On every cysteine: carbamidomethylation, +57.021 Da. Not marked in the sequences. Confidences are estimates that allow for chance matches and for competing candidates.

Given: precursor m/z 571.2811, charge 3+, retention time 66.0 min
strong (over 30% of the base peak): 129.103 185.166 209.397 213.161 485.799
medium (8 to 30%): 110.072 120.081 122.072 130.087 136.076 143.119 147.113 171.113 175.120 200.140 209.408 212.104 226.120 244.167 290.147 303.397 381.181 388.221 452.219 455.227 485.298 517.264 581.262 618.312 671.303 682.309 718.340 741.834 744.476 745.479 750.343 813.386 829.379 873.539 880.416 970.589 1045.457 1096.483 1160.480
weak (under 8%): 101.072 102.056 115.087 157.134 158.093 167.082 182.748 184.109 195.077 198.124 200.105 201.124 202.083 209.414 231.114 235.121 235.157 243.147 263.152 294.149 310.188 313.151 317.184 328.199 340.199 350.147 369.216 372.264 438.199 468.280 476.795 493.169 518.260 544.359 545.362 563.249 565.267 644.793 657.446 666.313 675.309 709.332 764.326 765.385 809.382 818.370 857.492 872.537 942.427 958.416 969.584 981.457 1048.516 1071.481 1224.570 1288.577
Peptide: VLPNKDSEFTEASM[Oxidation]K
Confidence: firm
Modifications: oxidation on M14
Formula: C73H118N18O27S
Calculated mass: 1710.8135 Da
Precursor error: +4.7 ppm
Bonds covered: 12 of 14
Protein's organism: Drosophila melanogaster
Precursor neutral mass: 1710.821 Da
Residues the ladder does not order: V1-L2, P3-N4
Fragment matches:
185.17 a2
129.10 y1-H2O
213.16 b2
120.08 Imm-F
452.22 y4
750.34 y13++
682.31 y6
581.26 y5
718.34 y13-CH4SO++
381.18 y3
147.11 y1
1160.48 y10
829.38 y7
1096.48 y10-CH4SO
671.30 int PNKDSE
455.23 int PNKD
618.31 y6-CH4SO
1045.46 y9
741.83 y13-NH3++
388.22 y4-CH4SO
130.09 y1-NH3
517.26 y5-CH4SO
294.15 y2
102.06 Imm-E
765.39 y7-CH4SO
340.20 int PNK
981.46 y9-CH4SO
1288.58 y11
644.79 y11++
317.18 y3-CH4SO
958.42 y8
563.25 y5-H2O
Further peaks fit a co-eluting peptide: AVPQSIQLKR/2 at m/z 570.35, with b2 171.11, y1 175.12, y4 544.36, y5 657.45, y6 744.48, y7 872.54, y8 969.58

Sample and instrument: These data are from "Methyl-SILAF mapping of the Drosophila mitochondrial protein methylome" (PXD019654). The biological source of the sample is Drosophila melanogaster. The proteins had been digested by trypsin. Which fragmentation method? HCD.